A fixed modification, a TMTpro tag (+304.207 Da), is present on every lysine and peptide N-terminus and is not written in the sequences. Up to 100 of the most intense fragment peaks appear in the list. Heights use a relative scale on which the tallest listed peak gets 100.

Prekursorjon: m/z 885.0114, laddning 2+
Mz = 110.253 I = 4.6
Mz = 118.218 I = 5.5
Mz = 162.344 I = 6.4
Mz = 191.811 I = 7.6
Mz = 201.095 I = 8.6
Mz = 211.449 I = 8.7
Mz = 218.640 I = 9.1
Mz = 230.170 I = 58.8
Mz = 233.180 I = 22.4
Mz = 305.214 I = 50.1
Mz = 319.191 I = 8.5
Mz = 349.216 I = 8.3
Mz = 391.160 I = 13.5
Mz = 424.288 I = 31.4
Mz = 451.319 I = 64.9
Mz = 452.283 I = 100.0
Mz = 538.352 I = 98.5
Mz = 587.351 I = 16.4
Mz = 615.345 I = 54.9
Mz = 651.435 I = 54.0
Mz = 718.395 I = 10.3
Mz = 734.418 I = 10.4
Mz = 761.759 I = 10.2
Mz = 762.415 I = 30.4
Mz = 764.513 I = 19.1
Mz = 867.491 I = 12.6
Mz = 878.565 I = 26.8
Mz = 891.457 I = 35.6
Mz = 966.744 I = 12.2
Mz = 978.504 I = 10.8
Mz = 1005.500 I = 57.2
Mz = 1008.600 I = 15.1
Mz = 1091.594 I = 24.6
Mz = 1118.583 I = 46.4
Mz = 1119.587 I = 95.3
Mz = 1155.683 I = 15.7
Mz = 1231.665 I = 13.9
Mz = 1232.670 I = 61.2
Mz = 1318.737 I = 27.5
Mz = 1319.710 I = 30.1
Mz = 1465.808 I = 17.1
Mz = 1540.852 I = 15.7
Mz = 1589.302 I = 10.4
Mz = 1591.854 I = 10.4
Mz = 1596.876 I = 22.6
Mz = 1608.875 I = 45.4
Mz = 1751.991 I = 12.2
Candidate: FYFENLLSK (high)
Modifications: only the fixed ones
Molecular formula: C73[13C]14H131N13[15N]4O21
Calculated monoisotopic mass: 1768.0057 Da
Error: +1.5 ppm
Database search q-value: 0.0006
Measured neutral mass: 1768.008 Da
Fragment matches: 305.214 -> cleaved tag, 391.160 -> int. FEN, 424.288 -> a1, 451.319 -> y1, 452.283 -> b1, 538.352 -> y2, 587.351 -> a2, 615.345 -> b2, 651.435 -> y3, 734.418 -> a3, 762.415 -> b3, 764.513 -> y4, 878.565 -> y5, 891.457 -> b4, 1005.500 -> b5, 1118.583 -> b6, 1231.665 -> b7

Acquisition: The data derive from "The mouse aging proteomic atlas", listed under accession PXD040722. The sample analysed here came from Mus musculus. Recorded for this sample: strain: C57BL/6J; genotype: wild type; mixed in run: ages 6, 15, 24 and 30 months. The peptides result from digestion with trypsin. Measurements were performed with Orbitrap Fusion Lumos as the instrument.